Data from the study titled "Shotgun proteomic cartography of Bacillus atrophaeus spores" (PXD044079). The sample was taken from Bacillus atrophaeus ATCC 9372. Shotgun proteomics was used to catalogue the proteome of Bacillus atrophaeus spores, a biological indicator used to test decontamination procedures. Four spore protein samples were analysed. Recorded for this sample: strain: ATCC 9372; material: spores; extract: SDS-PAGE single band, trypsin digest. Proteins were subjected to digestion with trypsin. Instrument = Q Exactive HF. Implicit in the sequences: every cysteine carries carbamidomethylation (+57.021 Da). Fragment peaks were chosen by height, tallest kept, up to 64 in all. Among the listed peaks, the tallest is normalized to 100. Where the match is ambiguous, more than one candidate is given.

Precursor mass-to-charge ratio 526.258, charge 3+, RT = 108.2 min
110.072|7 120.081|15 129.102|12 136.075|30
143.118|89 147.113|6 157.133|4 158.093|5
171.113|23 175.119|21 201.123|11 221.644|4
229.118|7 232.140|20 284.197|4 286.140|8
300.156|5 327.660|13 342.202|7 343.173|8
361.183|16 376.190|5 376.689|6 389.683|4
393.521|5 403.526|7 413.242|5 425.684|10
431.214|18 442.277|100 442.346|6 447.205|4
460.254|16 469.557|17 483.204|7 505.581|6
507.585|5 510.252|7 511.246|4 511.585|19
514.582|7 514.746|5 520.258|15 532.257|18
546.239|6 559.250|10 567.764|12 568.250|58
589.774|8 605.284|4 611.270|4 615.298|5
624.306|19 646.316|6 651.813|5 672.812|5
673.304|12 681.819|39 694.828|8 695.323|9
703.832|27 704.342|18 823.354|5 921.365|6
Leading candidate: GIDLSQIPTGDPLGR and a calcium ion in place of two protons (+37.947 Da), position not fixed by the fragments [strong]
Protein: Dihydrolipoyllysine-residue succinyltransferase component of 2-oxoglutarate dehydrogenase complex (BATR1942_08350, A0ABM5LXY8); Protein positions: 136-150; Precursor neutral mass: 1575.752 Da
Identified fragments: a2 = 143.118; y1-NH3 = 158.093; b2 = 171.113; y1 = 175.119; internal-LS = 201.123; y4^2 = 221.644; internal-ID = 229.118; y2 = 232.140; b3 = 286.140; internal-IDL = 342.202; y8^2 = 425.684; y12^3 = 431.214; y4 = 442.277; y13^3 = 469.557; parent-H2O^3 = 520.258; y11^2 = 589.774; y12^2 = 646.316; y13-H2O^2 = 694.828; y13-NH3^2 = 695.323; y13^2 = 703.832